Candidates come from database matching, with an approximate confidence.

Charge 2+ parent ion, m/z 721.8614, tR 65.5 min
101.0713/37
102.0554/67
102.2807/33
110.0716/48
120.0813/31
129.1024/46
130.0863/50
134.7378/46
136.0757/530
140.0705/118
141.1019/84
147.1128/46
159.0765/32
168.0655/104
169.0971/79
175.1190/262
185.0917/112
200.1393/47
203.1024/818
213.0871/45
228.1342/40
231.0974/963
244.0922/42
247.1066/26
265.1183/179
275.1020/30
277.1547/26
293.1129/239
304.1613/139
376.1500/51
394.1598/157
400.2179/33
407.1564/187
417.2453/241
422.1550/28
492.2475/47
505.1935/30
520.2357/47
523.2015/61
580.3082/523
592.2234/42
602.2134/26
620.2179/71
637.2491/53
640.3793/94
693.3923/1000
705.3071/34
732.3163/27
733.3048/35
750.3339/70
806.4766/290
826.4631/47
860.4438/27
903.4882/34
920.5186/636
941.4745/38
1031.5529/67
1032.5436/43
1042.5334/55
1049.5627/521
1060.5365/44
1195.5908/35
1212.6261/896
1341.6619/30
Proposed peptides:
- TEYENILYLER 0.99
Molecular formula: C65H99N15O22
Precursor error: -0.5 ppm
Explained intensity: 86%
Species: Paracoccus denitrificans
Residues the ladder does not order: none
Assignments:
693.3923 y5
231.0974 b2
1212.6261 y9
203.1024 a2
920.5186 y7
136.0757 Y immonium
580.3082 y4
1049.5627 y8
806.4766 y6
175.1190 y1
417.2453 y3
293.1129 int. EY
407.1564 int. YEN
265.1183 int. EY-CO
394.1598 b3
304.1613 y2
620.2179 b5-NH3
750.3339 b6
102.0554 E immonium
1031.5529 y8-H2O
523.2015 b4
637.2491 b5
376.1500 b3-H2O
520.2357 int. YENI
200.1393 int. NI-CO
213.0871 b2-H2O
1032.5436 y8-NH3
244.0922 int. EN
228.1342 int. NI
1195.5908 y9-NH3
733.3048 b6-NH3
903.4882 y7-NH3
400.2179 y3-NH3
505.1935 b4-H2O
1341.6619 y10
275.1020 int. EY-H2O
422.1550 int. EYE
732.3163 b6-H2O
277.1547 int. LY

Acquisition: Taxon: Paracoccus denitrificans SD1. Sample conditions: material: cells. The protease used was trypsin. The instrument in this experiment was Orbitrap Exploris 480; ions were fragmented by HCD.